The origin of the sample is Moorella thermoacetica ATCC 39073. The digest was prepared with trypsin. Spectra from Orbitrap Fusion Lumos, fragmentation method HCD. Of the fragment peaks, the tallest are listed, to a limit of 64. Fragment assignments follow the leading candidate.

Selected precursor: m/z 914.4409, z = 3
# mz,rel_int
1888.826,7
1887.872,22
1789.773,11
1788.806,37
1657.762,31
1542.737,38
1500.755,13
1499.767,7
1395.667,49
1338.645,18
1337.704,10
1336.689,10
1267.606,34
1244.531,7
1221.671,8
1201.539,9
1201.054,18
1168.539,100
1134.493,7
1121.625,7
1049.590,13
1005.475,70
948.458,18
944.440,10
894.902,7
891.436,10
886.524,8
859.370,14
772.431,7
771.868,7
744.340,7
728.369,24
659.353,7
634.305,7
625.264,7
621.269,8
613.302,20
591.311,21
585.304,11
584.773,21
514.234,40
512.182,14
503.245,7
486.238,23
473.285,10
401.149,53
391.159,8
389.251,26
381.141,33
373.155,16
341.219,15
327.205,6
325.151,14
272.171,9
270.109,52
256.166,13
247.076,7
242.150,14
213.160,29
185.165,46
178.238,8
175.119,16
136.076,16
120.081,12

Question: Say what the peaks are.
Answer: 1168.539 -> y10; 1005.475 -> y9; 401.149 -> int. PGDM; 270.109 -> int. PGD; 1395.667 -> y13; 185.165 -> a2; 514.234 -> int. PGDMI; 1542.737 -> y14; 1788.806 -> y16; 1267.606 -> y11; 1657.762 -> y15; 213.160 -> b2; 389.251 -> y3; 728.369 -> y6; 1887.872 -> y17; 591.311 -> y5; 584.773 -> y10++; 613.302 -> int. PGDMIV; 948.458 -> y8; 1338.645 -> y12; 1201.054 -> y22++; 136.076 -> imm Y; 175.119 -> y1; 341.219 -> b3; 242.150 -> int. LQ; 120.081 -> imm F; 944.440 -> y17++; 891.436 -> y7; 391.159 -> int. DFGA; 894.902 -> y16++; 771.868 -> y14++; 503.245 -> y9++; 634.305 -> y11++; 247.076 -> int. DM

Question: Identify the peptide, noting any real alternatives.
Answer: {"VLQPGDMIVMDFGAVYGGYHSDLTR": 0.99}

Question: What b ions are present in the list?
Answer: b2 and b3.

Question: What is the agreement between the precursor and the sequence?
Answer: The calculated m/z comes out at 914.4402, for an error of +0.7 ppm.

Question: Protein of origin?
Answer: Peptidase M24 (Moth_1539, Q2RI91), residues 208 to 232 (shared; other genes: 1).

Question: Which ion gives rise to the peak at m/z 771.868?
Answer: You are looking at y14++ at m/z 771.868, which corresponds to the last 14 residues (FGAVYGGYHSDLTR), charge 2+.